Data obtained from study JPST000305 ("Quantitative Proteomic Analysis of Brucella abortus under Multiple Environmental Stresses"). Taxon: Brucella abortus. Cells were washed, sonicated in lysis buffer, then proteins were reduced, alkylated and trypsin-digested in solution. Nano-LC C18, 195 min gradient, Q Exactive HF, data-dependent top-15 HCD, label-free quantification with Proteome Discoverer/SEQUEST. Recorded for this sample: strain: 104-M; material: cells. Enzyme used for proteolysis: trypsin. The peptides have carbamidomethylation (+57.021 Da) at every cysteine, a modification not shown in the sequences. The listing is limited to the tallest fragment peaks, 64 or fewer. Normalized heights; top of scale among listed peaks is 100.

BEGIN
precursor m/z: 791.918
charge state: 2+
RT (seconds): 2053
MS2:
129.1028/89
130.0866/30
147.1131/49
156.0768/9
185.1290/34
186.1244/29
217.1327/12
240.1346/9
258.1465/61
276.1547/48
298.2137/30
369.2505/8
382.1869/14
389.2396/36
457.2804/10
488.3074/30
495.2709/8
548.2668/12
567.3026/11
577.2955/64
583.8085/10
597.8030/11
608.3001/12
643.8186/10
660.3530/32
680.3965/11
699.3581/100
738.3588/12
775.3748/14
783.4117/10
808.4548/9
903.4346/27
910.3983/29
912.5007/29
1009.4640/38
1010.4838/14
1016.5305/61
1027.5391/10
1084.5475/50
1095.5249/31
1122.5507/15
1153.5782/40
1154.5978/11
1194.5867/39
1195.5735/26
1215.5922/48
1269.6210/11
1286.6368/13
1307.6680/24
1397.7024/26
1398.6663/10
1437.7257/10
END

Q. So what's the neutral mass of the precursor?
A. In daltons, 1581.821, from (m/z − 1.00728) × 2.

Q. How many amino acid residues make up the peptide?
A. It has 14 residues.

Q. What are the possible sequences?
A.
  GKPFHLQDGDVIEK, probability 0.99

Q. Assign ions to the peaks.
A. 699.3581 -> y12²⁺, 129.1028 -> y1-H2O, 577.2955 -> y10²⁺, 1016.5305 -> y9, 258.1465 -> y2-H2O, 147.1131 -> y1, 276.1547 -> y2, 1153.5782 -> y10, 1194.5867 -> b11, 389.2396 -> y3, 660.3530 -> y6, 1095.5249 -> b10, 130.0866 -> y1-NH3, 488.3074 -> y4, 186.1244 -> b2, 903.4346 -> y8, 1397.7024 -> y12, 1307.6680 -> b12, 382.1869 -> internal-PFH, 775.3748 -> y7, 548.2668 -> b10²⁺, 738.3588 -> internal-PFHLQD, 567.3026 -> b5, 680.3965 -> b6, 597.8030 -> b11²⁺, 783.4117 -> p-NH3²⁺, 808.4548 -> b7, 495.2709 -> internal-PFHL

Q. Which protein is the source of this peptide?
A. DNA-directed RNA polymerase subunit beta' (rpoC, Q57CP9), residues 1188 to 1201.

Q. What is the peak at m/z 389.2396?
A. That peak, m/z 389.2396, is y3: the last 3 residues (IEK), charge 1+.